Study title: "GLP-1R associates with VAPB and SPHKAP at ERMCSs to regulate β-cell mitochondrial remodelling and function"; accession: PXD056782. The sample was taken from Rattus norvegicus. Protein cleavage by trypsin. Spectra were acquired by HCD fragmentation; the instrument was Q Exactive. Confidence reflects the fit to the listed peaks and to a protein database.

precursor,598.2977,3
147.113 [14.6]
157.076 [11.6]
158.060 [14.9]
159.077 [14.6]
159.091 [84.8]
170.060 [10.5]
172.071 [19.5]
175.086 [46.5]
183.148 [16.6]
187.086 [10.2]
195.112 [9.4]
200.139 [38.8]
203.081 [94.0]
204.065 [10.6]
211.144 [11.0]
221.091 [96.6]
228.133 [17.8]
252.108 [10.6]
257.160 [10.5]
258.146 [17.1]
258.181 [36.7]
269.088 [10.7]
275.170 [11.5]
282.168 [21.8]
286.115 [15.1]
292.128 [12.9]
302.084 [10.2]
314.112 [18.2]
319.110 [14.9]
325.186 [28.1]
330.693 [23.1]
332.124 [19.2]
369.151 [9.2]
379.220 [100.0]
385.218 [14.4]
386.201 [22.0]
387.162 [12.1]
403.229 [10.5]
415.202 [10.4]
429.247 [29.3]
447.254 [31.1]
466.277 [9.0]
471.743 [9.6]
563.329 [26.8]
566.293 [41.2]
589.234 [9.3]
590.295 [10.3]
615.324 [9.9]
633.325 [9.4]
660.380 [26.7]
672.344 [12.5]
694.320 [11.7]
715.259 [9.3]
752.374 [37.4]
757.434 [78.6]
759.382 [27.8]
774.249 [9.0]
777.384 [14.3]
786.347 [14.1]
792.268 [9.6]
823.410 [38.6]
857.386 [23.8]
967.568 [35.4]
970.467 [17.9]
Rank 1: ASGNIHNYLAWYQQK, probability 0.99
Modified residues: none
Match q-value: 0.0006
Order taken from the database: A1-S2, G3-N7
Labelled peaks: 147.113 [y1], 275.170 [y2], 403.229 [y3], 566.293 [y4], 752.374 [y5], 823.410 [y6], 159.077 [b2], 694.320 [b7], 857.386 [b8], 970.467 [b9], 257.160 [y2-H2O], 258.146 [y2-NH3], 385.218 [y3-H2O], 386.201 [y3-NH3], 159.091 [Imm-W]